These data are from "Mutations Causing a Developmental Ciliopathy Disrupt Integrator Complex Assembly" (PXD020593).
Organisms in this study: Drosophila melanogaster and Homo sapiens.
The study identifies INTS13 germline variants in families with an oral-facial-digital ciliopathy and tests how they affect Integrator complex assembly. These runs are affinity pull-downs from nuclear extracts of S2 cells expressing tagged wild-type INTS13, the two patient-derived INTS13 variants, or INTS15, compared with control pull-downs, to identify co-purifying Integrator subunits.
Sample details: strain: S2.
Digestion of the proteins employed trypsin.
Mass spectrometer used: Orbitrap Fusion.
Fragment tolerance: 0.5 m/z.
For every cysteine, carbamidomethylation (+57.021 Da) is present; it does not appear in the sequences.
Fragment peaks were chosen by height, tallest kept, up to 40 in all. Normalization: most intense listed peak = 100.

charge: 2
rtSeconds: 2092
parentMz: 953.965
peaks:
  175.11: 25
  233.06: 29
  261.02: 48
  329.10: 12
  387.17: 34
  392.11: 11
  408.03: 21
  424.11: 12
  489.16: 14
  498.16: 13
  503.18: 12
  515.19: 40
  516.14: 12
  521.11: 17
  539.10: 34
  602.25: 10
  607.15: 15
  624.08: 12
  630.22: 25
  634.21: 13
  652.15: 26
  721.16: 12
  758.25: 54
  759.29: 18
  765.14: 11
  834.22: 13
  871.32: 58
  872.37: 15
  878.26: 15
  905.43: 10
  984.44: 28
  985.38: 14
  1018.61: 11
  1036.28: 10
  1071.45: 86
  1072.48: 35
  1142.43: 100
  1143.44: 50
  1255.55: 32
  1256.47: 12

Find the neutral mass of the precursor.
A neutral mass of 1905.915 Da follows from (m/z − 1.00728) × 2.

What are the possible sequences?
MEYDLLASLIQDQPDR
Match confidence: high, 99%

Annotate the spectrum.
y10: 1142.43
y9: 1071.45
y7: 871.32
y6: 758.25
y10+i: 1143.44
b2: 261.02
y4: 515.19
y9+i: 1072.48
b4: 539.10
y3: 387.17
y11: 1255.55
a2: 233.06
y8: 984.44
b5: 652.15
y1: 175.11
y5: 630.22
y6+i: 759.29
b4-18: 521.11
y7+i: 872.37
y8+i: 985.38
b5-18: 634.21
y4-17: 498.16
y4+i: 516.14
b3: 424.11
y11+i: 1256.47
b6: 765.14
b9: 1036.28

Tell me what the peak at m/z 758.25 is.
The peak at m/z 758.25 is assigned to y6, which represents the last 6 residues (QDQPDR), charge 1+.

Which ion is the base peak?
The peak at m/z 1142.43 is assigned to y10, which represents the last 10 residues (ASLIQDQPDR), charge 1+.